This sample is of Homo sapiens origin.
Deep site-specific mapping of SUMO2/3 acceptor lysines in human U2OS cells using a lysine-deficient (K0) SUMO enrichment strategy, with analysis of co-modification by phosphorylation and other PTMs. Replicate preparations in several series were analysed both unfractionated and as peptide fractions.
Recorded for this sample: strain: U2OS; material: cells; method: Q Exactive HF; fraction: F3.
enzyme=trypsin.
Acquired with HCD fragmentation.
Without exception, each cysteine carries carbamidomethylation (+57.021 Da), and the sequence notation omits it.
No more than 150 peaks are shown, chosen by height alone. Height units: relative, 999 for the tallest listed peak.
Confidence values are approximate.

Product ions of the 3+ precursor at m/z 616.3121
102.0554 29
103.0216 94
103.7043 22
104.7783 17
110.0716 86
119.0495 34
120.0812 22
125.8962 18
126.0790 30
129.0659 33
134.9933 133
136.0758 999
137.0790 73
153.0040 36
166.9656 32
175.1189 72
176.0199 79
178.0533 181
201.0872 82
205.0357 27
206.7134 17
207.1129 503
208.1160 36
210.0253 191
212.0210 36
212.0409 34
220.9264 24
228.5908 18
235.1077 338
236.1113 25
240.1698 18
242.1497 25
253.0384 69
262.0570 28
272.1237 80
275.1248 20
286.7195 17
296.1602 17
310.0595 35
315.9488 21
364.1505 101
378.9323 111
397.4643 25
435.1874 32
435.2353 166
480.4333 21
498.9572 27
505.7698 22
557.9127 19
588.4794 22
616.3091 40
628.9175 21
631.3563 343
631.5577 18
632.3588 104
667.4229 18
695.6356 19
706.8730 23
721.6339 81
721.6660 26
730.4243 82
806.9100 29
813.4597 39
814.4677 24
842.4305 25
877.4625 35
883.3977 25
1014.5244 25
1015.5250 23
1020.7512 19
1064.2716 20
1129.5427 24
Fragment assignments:
102.0554: immonium E
110.0716: immonium H
136.0758: immonium Y
137.0790: immonium Y 13C
175.1189: y1
201.0872: internal-AE
207.1129: a2
208.1160: a2 13C
235.1077: b2
236.1113: b2 13C
242.1497: internal-ALG
272.1237: internal-AEA
364.1505: b3
435.1874: b4
435.2353: y3
616.3091: precursor^3
631.3563: y5
632.3588: y5 13C
706.8730: y12^2
730.4243: y6
806.9100: y14^2
813.4597: y7-CH4SO
814.4677: y7-CH4SO 13C
842.4305: y15^2
877.4625: y7
1014.5244: y8
1015.5250: y8 13C
1129.5427: y9
Best candidate: YAEALGLDHM[Oxidation]VPVPYR (confidence 99%)
Modifications: oxidation on M10
Molecular formula: C84H127N21O24S
Monoisotopic mass: 1845.9084 Da
Mass error: +3.3 ppm
Intensity explained: 66%
Bonds covered: 11 of 15
Source protein: General transcription factor II-I repeat domain-containing protein 1 (GTF2IRD1, Q9UHL9)
Neutral mass: 1845.914 Da
Order not fixed by the main ion series: L5-L7, P12-V13, P14-Y15